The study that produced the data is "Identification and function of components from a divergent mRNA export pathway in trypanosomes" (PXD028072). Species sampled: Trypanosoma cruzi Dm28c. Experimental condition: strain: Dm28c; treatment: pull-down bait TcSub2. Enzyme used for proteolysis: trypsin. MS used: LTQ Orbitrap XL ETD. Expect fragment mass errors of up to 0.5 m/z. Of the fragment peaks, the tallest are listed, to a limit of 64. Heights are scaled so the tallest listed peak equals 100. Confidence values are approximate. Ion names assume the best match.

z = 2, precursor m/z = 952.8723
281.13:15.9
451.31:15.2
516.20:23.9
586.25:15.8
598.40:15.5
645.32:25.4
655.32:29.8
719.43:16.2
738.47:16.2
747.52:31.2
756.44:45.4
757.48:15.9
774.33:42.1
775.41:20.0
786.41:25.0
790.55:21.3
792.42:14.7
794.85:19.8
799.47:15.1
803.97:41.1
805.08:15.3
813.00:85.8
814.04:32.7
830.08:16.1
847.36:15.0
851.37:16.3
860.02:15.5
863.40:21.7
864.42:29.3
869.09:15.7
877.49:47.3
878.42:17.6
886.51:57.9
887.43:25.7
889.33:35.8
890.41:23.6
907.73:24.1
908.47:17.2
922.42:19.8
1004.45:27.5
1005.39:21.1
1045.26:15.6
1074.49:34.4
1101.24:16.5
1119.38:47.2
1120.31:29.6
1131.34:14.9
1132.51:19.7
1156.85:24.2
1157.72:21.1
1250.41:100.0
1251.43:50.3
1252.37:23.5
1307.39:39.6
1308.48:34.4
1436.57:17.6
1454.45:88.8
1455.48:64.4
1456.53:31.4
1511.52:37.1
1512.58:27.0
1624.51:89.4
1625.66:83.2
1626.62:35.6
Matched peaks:
y2	281.13
y4	451.31
y5	598.40
y6	655.32
y7	786.41
y10	1131.34
b4	516.20
b5	645.32
b6	774.33
b7	889.33
b8	1004.45
b9	1119.38
b10	1250.41
b11	1307.39
b12	1454.45
b13	1511.52
b13(2+)	756.44
b14	1624.51
b14(2+)	813.00
b15(2+)	886.51
b12-H2O	1436.57
b6+i	775.41
b7+i	890.41
b8+i	1005.39
b9+i	1120.31
b10+i	1251.43
b11+i	1308.48
b12+i	1455.48
b13+i	1512.58
b14+i	1625.66
Call: KEEEEEDDDMGFGLFD
Confidence: 99%
Modifications: none
Molecular formula: C80H113N17O35S
Calculated mass: 1903.7306 Da
Mass error: -0.3 ppm
Intensity explained: 62%
Bonds covered: 12 of 15
Order taken from the database: K1-E4